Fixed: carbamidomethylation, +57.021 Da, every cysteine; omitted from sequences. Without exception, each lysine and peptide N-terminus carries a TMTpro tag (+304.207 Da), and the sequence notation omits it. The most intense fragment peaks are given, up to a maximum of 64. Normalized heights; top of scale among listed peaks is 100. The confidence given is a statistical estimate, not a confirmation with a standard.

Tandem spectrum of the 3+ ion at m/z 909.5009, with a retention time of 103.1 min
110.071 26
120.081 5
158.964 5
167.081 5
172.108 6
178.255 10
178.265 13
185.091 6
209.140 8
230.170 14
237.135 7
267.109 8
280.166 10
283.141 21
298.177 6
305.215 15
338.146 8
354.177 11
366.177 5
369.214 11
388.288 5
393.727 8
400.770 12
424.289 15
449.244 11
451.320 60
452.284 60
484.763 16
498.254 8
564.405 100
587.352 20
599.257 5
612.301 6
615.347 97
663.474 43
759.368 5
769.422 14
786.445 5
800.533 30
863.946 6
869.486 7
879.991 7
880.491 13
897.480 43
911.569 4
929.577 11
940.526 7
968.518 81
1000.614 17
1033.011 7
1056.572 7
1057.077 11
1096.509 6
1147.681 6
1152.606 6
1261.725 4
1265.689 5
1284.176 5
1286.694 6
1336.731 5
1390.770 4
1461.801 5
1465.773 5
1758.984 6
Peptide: FYPGQAPSLAENFAEHVLK
ID confidence: near certain
Precursor error: +3.1 ppm; Intensity explained: 87%; Cleavages seen: 16 of 18
Fragment ions: y2 564.405 | b2 615.347 | b6 968.518 | y1 451.320 | b1 452.284 | b5 897.480 | y3 663.474 | y4 800.533 | imm(H) 110.071 | internal PGQ 283.141 | a2 587.352 | y6 1000.614 | a1 424.289 | whole tag 305.215 | b4 769.422 | y13 2+ M+1 880.491 | y4 2+ 400.770 | y17 2+ M+1 1057.077 | internal PGQA 354.177 | y5 929.577 | internal APSL 369.214 | internal PSL-H2O 280.166 | internal EH 267.109 | internal HV-CO 209.140 | internal PSLAE 498.254 | internal AEH 338.146 | internal HV 237.135 | y17 2+ 1056.572 | a5 869.486 | y13 2+ 879.991 | a6 940.526 | b8 1152.606 | internal PS 185.091 | internal PSL 298.177 | y7 1147.681 | internal PSLAEN 612.301 | y13 1758.984 | y10 1461.801 | b10 1336.731 | internal PS-H2O 167.081 | b11 1465.773 | internal EHV 366.177 | imm(F) 120.081 | b9 1265.689 | y8 1261.725 | y9 1390.770 | y5-H2O 911.569

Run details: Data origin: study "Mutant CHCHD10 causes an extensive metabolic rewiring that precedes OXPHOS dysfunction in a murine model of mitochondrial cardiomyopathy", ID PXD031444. The biological material was derived from Mus musculus. Recorded for this sample: material: heart. The protease used was trypsin. The instrument was Orbitrap Fusion Lumos, and the fragmentation method was HCD.